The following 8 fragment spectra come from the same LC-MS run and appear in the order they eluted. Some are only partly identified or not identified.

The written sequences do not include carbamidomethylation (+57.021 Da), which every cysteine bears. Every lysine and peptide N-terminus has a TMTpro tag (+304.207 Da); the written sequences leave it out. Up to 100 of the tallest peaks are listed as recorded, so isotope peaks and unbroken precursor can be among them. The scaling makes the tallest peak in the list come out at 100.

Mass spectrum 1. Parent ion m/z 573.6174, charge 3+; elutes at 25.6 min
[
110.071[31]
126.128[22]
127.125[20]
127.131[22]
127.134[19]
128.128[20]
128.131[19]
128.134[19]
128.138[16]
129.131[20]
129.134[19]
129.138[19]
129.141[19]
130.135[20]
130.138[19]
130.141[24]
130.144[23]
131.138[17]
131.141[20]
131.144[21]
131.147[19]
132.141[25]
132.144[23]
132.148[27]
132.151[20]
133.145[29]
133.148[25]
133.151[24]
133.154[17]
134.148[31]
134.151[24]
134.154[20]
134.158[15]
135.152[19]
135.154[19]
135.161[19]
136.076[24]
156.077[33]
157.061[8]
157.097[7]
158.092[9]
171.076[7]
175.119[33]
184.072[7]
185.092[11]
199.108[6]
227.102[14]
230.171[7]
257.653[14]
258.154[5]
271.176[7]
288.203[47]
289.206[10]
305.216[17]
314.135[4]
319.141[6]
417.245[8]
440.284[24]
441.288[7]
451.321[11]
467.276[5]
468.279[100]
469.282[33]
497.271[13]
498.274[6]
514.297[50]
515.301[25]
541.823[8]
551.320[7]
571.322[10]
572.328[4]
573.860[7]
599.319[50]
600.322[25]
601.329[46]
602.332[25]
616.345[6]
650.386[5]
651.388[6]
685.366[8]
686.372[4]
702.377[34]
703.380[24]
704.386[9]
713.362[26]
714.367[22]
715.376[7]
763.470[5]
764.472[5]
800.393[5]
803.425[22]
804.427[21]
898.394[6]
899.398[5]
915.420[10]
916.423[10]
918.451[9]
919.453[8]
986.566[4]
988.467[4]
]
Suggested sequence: YMNSDTTSPELR as its M+1 isotope [firm, 99%]
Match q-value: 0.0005
Fragment annotation:
126.128  tag reporter
127.125  tag reporter
127.131  tag reporter
127.134  tag reporter
128.128  tag reporter
128.131  tag reporter
128.134  tag reporter
128.138  tag reporter
129.131  tag reporter
129.134  tag reporter
129.138  tag reporter
129.141  tag reporter
130.135  tag reporter
130.138  tag reporter
130.141  tag reporter
130.144  tag reporter
131.138  tag reporter
131.141  tag reporter
131.144  tag reporter
131.147  tag reporter
132.141  tag reporter
132.144  tag reporter
132.148  tag reporter
132.151  tag reporter
133.145  tag reporter
133.148  tag reporter
133.151  tag reporter
133.154  tag reporter
134.148  tag reporter
134.151  tag reporter
134.154  tag reporter
134.158  tag reporter
135.152  tag reporter
135.154  tag reporter
135.161  tag reporter
136.076  Imm-Y
157.097  int SP-CO
158.092  y1-NH3+
175.119  y1+
185.092  int SP
199.108  int PE-CO
227.102  int PE
257.653  y4++
258.154  y4++ 13C
271.176  y2-NH3+
288.203  y2+
289.206  y2+ 13C
305.216  tag ion
314.135  int SPE
417.245  y3+
440.284  a1+
441.288  a1+ 13C
468.279  b1+
469.282  b1+ 13C
497.271  y4-NH3+
498.274  y4-NH3+ 13C
514.297  y4+
515.301  y4+ 13C
571.322  a2+
572.328  a2+ 13C
599.319  b2+
600.322  b2+ 13C
601.329  y5+
602.332  y5+ 13C
685.366  a3+
686.372  a3+ 13C
702.377  y6+
703.380  y6+ 13C
704.386  y6+ 13C2
713.362  b3+
714.367  b3+ 13C
715.376  b3+ 13C2
800.393  b4+
803.425  y7+
804.427  y7+ 13C
898.394  b5-NH3+
899.398  b5-NH3+ 13C
915.420  b5+
916.423  b5+ 13C
918.451  y8+
919.453  y8+ 13C

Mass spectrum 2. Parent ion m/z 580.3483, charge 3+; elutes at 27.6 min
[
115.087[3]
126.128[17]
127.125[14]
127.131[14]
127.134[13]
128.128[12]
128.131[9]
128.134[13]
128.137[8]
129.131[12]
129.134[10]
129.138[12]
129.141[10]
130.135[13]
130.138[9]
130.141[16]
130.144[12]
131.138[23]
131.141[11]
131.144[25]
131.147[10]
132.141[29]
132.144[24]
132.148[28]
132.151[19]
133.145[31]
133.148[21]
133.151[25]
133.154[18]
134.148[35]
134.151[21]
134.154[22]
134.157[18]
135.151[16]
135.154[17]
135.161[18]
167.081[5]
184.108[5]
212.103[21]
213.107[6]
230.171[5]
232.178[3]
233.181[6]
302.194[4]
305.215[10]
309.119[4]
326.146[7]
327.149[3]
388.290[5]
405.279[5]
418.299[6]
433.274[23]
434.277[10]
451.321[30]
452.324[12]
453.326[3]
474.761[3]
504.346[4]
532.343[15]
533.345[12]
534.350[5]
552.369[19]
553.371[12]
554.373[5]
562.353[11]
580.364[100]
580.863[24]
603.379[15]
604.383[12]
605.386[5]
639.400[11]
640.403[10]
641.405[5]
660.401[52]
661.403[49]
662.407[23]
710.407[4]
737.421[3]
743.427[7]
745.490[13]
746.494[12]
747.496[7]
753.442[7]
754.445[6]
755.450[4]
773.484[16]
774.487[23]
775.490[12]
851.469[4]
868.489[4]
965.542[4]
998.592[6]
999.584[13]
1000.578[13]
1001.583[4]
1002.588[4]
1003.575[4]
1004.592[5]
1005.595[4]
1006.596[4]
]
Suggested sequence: QVAGLPNNSTK as its M+2 isotope [firm, 99%]
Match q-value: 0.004
Fragment annotation:
126.128  tag reporter
127.125  tag reporter
127.131  tag reporter
127.134  tag reporter
128.128  tag reporter
128.131  tag reporter
128.134  tag reporter
128.137  tag reporter
129.131  tag reporter
129.134  tag reporter
129.138  tag reporter
129.141  tag reporter
130.135  tag reporter
130.138  tag reporter
130.141  tag reporter
130.144  tag reporter
131.138  tag reporter
131.141  tag reporter
131.144  tag reporter
131.147  tag reporter
132.141  tag reporter
132.144  tag reporter
132.148  tag reporter
132.151  tag reporter
133.145  tag reporter
133.148  tag reporter
133.151  tag reporter
133.154  tag reporter
134.148  tag reporter
134.151  tag reporter
134.154  tag reporter
134.157  tag reporter
135.151  tag reporter
135.154  tag reporter
135.161  tag reporter
184.108  int PN-CO
212.103  int PN
213.107  int PN 13C
305.215  tag ion
326.146  int PNN
327.149  int PNN 13C
405.279  a1+
433.274  b1+
434.277  b1+ 13C
451.321  y1+
452.324  y1+ 13C
453.326  y1+ 13C2
504.346  a2+
532.343  b2+
533.345  b2+ 13C
534.350  b2+ 13C2
552.369  y2+
553.371  y2+ 13C
554.373  y2+ 13C2
603.379  b3+
604.383  b3+ 13C
605.386  b3+ 13C2
639.400  y3+
640.403  y3+ 13C
641.405  y3+ 13C2
660.401  b4+
661.403  b4+ 13C
662.407  b4+ 13C2
745.490  a5+
746.494  a5+ 13C
747.496  a5+ 13C2
753.442  y4+
754.445  y4+ 13C
755.450  y4+ 13C2
773.484  b5+
774.487  b5+ 13C
775.490  b5+ 13C2

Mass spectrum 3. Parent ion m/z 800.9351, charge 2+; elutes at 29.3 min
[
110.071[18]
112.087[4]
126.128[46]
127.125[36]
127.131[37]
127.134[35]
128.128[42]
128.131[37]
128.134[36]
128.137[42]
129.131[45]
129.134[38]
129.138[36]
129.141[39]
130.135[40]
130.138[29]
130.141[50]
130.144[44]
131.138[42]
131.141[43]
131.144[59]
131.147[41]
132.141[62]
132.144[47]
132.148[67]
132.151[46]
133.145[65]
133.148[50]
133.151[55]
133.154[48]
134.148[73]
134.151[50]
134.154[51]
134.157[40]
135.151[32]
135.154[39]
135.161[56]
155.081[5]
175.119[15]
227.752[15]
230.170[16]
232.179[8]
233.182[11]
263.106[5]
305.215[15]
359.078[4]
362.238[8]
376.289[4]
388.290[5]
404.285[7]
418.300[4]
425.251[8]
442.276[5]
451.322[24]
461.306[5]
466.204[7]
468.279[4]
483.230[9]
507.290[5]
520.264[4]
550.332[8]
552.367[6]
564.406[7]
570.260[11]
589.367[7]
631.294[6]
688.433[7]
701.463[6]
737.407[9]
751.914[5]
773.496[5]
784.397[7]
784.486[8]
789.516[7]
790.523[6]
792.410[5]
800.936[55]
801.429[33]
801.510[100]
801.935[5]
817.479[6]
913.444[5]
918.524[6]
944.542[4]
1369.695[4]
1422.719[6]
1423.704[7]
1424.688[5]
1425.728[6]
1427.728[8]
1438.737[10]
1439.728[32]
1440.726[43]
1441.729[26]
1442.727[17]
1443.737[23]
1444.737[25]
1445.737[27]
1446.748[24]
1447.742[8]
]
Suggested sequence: GVQVETISPGD[-18.0106]GR [fair, 80%]
Fragment annotation:
112.087  Imm-R-NH3
126.128  tag reporter
127.125  tag reporter
127.131  tag reporter
127.134  tag reporter
128.128  tag reporter
128.131  tag reporter
128.134  tag reporter
128.137  tag reporter
129.131  tag reporter
129.134  tag reporter
129.138  tag reporter
129.141  tag reporter
130.135  tag reporter
130.138  tag reporter
130.141  tag reporter
130.144  tag reporter
131.138  tag reporter
131.141  tag reporter
131.144  tag reporter
131.147  tag reporter
132.141  tag reporter
132.144  tag reporter
132.148  tag reporter
132.151  tag reporter
133.145  tag reporter
133.148  tag reporter
133.151  tag reporter
133.154  tag reporter
134.148  tag reporter
134.151  tag reporter
134.154  tag reporter
134.157  tag reporter
135.151  tag reporter
135.154  tag reporter
135.161  tag reporter
175.119  y1+
305.215  tag ion
362.238  b1+
461.306  b2+
466.204  y5-NH3+
483.230  y5+
570.260  y6+
589.367  b3+
688.433  b4+
784.397  y8+
792.410  precursor-NH3++
800.936  precursor++
817.479  b5+
913.444  y9+
918.524  b6+

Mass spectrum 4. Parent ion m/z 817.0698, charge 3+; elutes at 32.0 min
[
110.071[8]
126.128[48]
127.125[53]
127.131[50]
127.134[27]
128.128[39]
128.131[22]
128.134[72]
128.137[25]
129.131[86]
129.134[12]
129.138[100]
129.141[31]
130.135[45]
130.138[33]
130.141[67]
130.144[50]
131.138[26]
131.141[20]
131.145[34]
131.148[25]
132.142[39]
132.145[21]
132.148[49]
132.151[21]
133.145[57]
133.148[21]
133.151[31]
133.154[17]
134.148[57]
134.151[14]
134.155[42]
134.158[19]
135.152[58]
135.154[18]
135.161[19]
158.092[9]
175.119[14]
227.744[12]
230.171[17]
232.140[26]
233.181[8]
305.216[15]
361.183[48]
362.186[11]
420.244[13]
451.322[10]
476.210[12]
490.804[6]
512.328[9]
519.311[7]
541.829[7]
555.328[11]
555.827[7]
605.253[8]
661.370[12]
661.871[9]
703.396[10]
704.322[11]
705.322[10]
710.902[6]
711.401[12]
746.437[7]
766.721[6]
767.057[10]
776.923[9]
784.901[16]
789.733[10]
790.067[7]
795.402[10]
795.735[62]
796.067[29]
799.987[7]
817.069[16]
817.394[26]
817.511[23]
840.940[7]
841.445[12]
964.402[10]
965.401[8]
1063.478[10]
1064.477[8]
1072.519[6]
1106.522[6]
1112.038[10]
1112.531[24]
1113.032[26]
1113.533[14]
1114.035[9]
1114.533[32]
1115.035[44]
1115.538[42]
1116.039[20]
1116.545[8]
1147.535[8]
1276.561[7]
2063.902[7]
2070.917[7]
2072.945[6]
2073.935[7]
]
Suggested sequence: KNEEM[+15.9949]EVMEVEDEGR as its M+1 isotope [firm, 99%]
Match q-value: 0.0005
Fragment annotation:
126.128  tag reporter
127.125  tag reporter
127.131  tag reporter
127.134  tag reporter
128.128  tag reporter
128.131  tag reporter
128.134  tag reporter
128.137  tag reporter
129.131  tag reporter
129.134  tag reporter
129.138  tag reporter
129.141  tag reporter
130.135  tag reporter
130.138  tag reporter
130.141  tag reporter
130.144  tag reporter
131.138  tag reporter
131.141  tag reporter
131.145  tag reporter
131.148  tag reporter
132.142  tag reporter
132.145  tag reporter
132.148  tag reporter
132.151  tag reporter
133.145  tag reporter
133.148  tag reporter
133.151  tag reporter
133.154  tag reporter
134.148  tag reporter
134.151  tag reporter
134.155  tag reporter
134.158  tag reporter
135.152  tag reporter
135.154  tag reporter
135.161  tag reporter
158.092  y1-NH3+
175.119  y1+
232.140  y2+
305.216  tag ion
361.183  y3+
362.186  y3+ 13C
476.210  y4+
490.804  b3++
555.328  b4++
555.827  b4++ 13C
605.253  y5+
704.322  y6+
705.322  y6+ 13C
795.402  precursor-CH4SO+++
795.735  precursor-CH4SO+++ 13C
796.067  precursor-CH4SO+++ 13C2
964.402  y8+
965.401  y8+ 13C
1063.478  y9+
1064.477  y9+ 13C

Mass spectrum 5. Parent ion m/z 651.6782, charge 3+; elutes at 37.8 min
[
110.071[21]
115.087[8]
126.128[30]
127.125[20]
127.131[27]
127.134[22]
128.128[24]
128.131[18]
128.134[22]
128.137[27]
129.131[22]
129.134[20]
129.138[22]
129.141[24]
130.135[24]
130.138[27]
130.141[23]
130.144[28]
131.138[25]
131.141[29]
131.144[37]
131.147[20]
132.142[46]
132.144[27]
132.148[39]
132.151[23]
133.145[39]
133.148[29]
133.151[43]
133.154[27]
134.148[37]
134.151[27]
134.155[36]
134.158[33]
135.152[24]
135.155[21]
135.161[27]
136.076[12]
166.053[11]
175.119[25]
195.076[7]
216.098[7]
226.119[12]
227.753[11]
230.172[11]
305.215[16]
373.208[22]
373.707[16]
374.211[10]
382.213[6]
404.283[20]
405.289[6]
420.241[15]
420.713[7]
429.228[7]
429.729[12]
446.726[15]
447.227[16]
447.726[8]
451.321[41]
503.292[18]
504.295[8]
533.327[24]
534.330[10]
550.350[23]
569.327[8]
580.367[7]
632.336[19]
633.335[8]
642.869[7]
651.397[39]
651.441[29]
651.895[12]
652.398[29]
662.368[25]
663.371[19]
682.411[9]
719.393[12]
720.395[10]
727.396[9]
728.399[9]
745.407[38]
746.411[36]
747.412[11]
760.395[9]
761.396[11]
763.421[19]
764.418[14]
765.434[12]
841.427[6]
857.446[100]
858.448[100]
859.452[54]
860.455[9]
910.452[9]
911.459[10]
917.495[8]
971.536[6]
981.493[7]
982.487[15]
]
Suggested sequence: VEETM[+15.9949]ALPQEGSLAR as its M+2 isotope [firm, 99%]
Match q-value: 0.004
Fragment annotation:
126.128  tag reporter
127.125  tag reporter
127.131  tag reporter
127.134  tag reporter
128.128  tag reporter
128.131  tag reporter
128.134  tag reporter
128.137  tag reporter
129.131  tag reporter
129.134  tag reporter
129.138  tag reporter
129.141  tag reporter
130.135  tag reporter
130.138  tag reporter
130.141  tag reporter
130.144  tag reporter
131.138  tag reporter
131.141  tag reporter
131.144  tag reporter
131.147  tag reporter
132.142  tag reporter
132.144  tag reporter
132.148  tag reporter
132.151  tag reporter
133.145  tag reporter
133.148  tag reporter
133.151  tag reporter
133.154  tag reporter
134.148  tag reporter
134.151  tag reporter
134.155  tag reporter
134.158  tag reporter
135.152  tag reporter
135.155  tag reporter
135.161  tag reporter
175.119  y1+
305.215  tag ion
404.283  b1+
405.289  b1+ 13C
420.713  y8-NH3++
429.228  y8++
429.729  y8++ 13C
503.292  y5+
504.295  y5+ 13C
533.327  b2+
534.330  b2+ 13C
632.336  y6+
633.335  y6+ 13C
662.368  b3+
663.371  b3+ 13C
745.407  b4-H2O+
746.411  b4-H2O+ 13C
747.412  b4-H2O+ 13C2
760.395  y7+
761.396  y7+ 13C
763.421  b4+
764.418  b4+ 13C
857.446  y8+
858.448  y8+ 13C
859.452  y8+ 13C2
860.455  y8+ 13C3
910.452  b5+
911.459  b5+ 13C
917.495  b6-CH4SO+
981.493  b6+
982.487  b6+ 13C

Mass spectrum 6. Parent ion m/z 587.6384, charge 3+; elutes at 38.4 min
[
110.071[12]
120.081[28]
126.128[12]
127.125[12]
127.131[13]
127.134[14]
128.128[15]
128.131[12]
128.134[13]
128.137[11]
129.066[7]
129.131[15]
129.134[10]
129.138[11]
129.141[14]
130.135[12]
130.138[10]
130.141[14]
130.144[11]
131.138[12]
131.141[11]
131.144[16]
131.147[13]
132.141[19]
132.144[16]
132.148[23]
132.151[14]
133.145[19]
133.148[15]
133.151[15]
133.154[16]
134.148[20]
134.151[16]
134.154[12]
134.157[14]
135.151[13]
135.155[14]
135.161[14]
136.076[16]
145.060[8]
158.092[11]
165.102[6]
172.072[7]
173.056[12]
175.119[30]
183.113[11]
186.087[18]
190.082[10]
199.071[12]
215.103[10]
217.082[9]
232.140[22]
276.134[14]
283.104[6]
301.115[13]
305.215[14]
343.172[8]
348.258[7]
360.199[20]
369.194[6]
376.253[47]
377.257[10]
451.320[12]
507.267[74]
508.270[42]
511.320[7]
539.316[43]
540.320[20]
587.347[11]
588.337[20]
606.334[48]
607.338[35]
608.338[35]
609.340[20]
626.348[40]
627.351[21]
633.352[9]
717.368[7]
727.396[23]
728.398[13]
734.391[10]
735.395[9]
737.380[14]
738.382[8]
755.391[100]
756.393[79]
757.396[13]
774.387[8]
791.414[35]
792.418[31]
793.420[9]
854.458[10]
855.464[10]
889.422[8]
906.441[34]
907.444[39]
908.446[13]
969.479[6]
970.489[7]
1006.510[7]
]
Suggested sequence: AYSEVDGQVFQGR as its M+1 isotope [firm, 99%]
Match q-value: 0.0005
Fragment annotation:
120.081  Imm-F
126.128  tag reporter
127.125  tag reporter
127.131  tag reporter
127.134  tag reporter
128.128  tag reporter
128.131  tag reporter
128.134  tag reporter
128.137  tag reporter
129.131  tag reporter
129.134  tag reporter
129.138  tag reporter
129.141  tag reporter
130.135  tag reporter
130.138  tag reporter
130.141  tag reporter
130.144  tag reporter
131.138  tag reporter
131.141  tag reporter
131.144  tag reporter
131.147  tag reporter
132.141  tag reporter
132.144  tag reporter
132.148  tag reporter
132.151  tag reporter
133.145  tag reporter
133.148  tag reporter
133.151  tag reporter
133.154  tag reporter
134.148  tag reporter
134.151  tag reporter
134.154  tag reporter
134.157  tag reporter
135.151  tag reporter
135.155  tag reporter
135.161  tag reporter
136.076  Imm-Y
145.060  int DG-CO
158.092  y1-NH3+
173.056  int DG
175.119  y1+
186.087  int GQ
199.071  int SE-H2O
215.103  int VD
217.082  int SE
232.140  y2+
276.134  int FQ
301.115  int DGQ
305.215  tag ion
343.172  y3-NH3+
348.258  a1+
360.199  y3+
376.253  b1+
377.257  b1+ 13C
507.267  y4+
508.270  y4+ 13C
511.320  a2+
539.316  b2+
540.320  b2+ 13C
606.334  y5+
607.338  y5+ 13C
626.348  b3+
627.351  b3+ 13C
717.368  y6-NH3+
727.396  a4+
728.398  a4+ 13C
734.391  y6+
735.395  y6+ 13C
737.380  b4-H2O+
738.382  b4-H2O+ 13C
755.391  b4+
756.393  b4+ 13C
757.396  b4+ 13C2
774.387  y7-NH3+
791.414  y7+
792.418  y7+ 13C
793.420  y7+ 13C2
854.458  b5+
855.464  b5+ 13C
889.422  y8-NH3+
906.441  y8+
907.444  y8+ 13C
908.446  y8+ 13C2
969.479  b6+
970.489  b6+ 13C

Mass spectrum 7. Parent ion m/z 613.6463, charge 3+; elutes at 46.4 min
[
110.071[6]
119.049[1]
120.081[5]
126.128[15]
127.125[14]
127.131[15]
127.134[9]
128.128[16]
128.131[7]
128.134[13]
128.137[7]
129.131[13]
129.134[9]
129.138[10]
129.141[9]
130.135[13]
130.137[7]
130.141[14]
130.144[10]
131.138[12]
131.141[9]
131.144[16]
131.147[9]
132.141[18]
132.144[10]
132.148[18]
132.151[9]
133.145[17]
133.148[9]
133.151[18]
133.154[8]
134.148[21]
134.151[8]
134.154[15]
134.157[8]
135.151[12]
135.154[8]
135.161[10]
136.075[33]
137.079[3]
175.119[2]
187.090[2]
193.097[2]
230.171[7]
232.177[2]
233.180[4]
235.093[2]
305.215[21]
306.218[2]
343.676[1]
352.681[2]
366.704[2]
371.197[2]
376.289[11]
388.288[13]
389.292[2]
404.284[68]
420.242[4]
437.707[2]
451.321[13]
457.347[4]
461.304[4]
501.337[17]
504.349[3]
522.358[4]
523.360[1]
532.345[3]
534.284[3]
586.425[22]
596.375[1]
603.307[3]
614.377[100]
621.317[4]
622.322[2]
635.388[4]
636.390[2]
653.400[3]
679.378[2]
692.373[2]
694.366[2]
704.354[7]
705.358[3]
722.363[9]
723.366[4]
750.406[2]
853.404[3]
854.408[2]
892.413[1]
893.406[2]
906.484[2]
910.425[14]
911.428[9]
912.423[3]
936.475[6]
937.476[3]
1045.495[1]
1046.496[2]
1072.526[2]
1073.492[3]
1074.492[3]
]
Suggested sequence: unassigned

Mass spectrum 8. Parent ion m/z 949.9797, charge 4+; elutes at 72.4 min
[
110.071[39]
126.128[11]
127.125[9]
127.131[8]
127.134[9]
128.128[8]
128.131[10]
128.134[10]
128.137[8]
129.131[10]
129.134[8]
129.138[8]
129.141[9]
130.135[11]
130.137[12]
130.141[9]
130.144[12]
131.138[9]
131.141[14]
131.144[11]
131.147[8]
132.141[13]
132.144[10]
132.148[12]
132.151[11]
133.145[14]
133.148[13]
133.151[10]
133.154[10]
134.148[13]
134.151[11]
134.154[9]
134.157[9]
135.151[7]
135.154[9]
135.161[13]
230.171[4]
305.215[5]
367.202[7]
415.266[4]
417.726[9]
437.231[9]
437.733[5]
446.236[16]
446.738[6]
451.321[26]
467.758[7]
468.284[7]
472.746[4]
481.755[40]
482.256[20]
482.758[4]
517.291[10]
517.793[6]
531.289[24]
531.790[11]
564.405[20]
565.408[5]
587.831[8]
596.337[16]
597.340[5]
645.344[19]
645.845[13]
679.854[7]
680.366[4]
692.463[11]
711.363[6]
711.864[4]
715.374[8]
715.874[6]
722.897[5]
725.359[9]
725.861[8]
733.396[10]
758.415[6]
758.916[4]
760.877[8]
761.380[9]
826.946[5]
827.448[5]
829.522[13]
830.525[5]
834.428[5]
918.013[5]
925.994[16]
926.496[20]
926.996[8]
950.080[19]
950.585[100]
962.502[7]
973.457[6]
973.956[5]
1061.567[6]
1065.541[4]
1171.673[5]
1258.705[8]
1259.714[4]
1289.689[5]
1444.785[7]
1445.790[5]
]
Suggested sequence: YQHTGAVLDCAFYDPTHAWSGGLDHQLK as its M+1 isotope [firm, 99%]
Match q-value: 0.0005
Fragment annotation:
110.071  Imm-H
126.128  tag reporter
127.125  tag reporter
127.131  tag reporter
127.134  tag reporter
128.128  tag reporter
128.131  tag reporter
128.134  tag reporter
128.137  tag reporter
129.131  tag reporter
129.134  tag reporter
129.138  tag reporter
129.141  tag reporter
130.135  tag reporter
130.137  tag reporter
130.141  tag reporter
130.144  tag reporter
131.138  tag reporter
131.141  tag reporter
131.144  tag reporter
131.147  tag reporter
132.141  tag reporter
132.144  tag reporter
132.148  tag reporter
132.151  tag reporter
133.145  tag reporter
133.148  tag reporter
133.151  tag reporter
133.154  tag reporter
134.148  tag reporter
134.151  tag reporter
134.154  tag reporter
134.157  tag reporter
135.151  tag reporter
135.154  tag reporter
135.161  tag reporter
305.215  tag ion
367.202  b3++
415.266  y4++
417.726  b4++
437.231  b5-H2O++
437.733  b5-H2O++ 13C
446.236  b5++
446.738  b5++ 13C
451.321  y1+
472.746  b6-H2O++
481.755  b6++
482.256  b6++ 13C
482.758  b6++ 13C2
531.289  b7++
531.790  b7++ 13C
564.405  y2+
565.408  y2+ 13C
587.831  b8++
596.337  b2+
597.340  b2+ 13C
645.344  b9++
645.845  b9++ 13C
692.463  y3+
722.897  y10++
725.359  b10++
725.861  b10++ 13C
733.396  b3+
758.415  y11++
758.916  y11++ 13C
760.877  b11++
761.380  b11++ 13C
826.946  y12++
827.448  y12++ 13C
829.522  y4+
830.525  y4+ 13C
925.994  y14++
926.496  y14++ 13C
926.996  y14++ 13C2
962.502  b6+
973.457  b14++
973.956  b14++ 13C
1061.567  b7+
1171.673  y8+
1258.705  y9+
1259.714  y9+ 13C
1289.689  b9+
1444.785  y10+
1445.790  y10+ 13C

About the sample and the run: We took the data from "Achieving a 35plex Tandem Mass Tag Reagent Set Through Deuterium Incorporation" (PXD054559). Sample origin: Homo sapiens. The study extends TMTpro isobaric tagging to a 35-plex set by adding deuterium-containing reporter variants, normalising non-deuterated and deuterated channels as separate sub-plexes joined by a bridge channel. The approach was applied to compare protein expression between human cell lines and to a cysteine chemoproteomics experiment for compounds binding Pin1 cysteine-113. Recorded for this sample: material: cells. Digestion of the proteins employed trypsin. For these spectra the fragmentation method was HCD.